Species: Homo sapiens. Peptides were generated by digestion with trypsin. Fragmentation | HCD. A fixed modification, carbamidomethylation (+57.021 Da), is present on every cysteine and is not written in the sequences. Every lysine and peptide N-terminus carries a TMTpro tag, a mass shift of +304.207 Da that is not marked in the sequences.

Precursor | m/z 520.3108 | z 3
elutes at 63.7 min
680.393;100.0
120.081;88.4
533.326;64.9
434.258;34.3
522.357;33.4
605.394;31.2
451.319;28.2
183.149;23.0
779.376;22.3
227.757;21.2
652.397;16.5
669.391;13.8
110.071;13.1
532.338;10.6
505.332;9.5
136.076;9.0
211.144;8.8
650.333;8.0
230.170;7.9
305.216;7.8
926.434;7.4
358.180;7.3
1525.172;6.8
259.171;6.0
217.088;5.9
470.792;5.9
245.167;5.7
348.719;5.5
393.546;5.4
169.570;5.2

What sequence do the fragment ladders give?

For the precursor at m/z 520.3108 in charge state 3+, the neutral mass is 1557.911 Da.

The y-ion series, read from the C-terminus, with a start of 19.018 (water plus a proton):
y1 451.319: +432.301 = K(+304.21)
y2 522.357: +71.038 = A
y3 669.391: +147.034 = M(+15.99)
Whole peptide (MH+) minus the last y ion: 889.53 = unidentified residues

Reading the b ions from the N-terminus, with a proton (1.007) as the start:
b1 434.258: +433.251 = E with the terminal +304.21
b2 533.326: +99.068 = V
b3 680.393: +147.067 = F

Between the cleavages of b 680.393 and y 669.391, by the precursor mass: 210.14 = perhaps L/I + P (order unknown)

That gives EVF<gap 210.14>M(+15.99)AK; these steps do not settle the rest.

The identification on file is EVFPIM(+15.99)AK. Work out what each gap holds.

210.14 = PI (calculated 210.137)
The peptide's calculated mass is 1557.909 Da.

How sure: confident
Fragment annotation:
120.08,immonium F
183.15,internal PI-28
211.14,internal PI
305.22,cleaved tag
358.18,internal PIM(+15.99)
434.26,b1
451.32,y1
505.33,a2
522.36,y2
533.33,b2
605.39,y3-64
652.40,a3
669.39,y3
680.39,b3